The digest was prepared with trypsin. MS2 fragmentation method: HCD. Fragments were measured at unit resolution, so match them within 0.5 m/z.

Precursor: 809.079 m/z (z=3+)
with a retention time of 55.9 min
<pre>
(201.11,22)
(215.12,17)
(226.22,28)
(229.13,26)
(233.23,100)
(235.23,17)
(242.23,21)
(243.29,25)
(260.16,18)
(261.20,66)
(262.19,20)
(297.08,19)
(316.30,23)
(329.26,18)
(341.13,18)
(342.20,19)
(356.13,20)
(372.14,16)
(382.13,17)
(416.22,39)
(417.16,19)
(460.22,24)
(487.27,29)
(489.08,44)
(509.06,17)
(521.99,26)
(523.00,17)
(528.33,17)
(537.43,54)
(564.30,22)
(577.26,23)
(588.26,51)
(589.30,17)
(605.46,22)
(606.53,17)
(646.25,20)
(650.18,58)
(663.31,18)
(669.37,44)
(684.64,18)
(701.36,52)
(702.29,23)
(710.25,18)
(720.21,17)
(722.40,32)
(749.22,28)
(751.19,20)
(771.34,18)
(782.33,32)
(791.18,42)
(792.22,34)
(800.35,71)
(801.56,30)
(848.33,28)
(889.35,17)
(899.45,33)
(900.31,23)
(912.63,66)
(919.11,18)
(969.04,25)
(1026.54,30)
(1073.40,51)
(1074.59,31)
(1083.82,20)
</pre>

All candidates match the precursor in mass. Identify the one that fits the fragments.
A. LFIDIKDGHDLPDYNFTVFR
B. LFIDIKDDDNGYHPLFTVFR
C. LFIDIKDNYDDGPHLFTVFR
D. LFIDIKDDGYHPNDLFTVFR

C fits best. b and y ions matched in the spectrum: 9 for A, 11 for B, 15 for C and 11 for D.

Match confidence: 99%
Annotation: 261.20 b2, 356.13 b3-H2O, 460.22 y7++, 489.08 b4, 537.43 y9++, 669.37 y5, 684.64 y17+++, 722.40 y18+++, 751.19 b19+++, 782.33 y6, 791.18 y13++, 848.33 y14++, 912.63 y15++, 969.04 y16++, 1026.54 y17++, 1073.40 y9, 1074.59 y9 isotope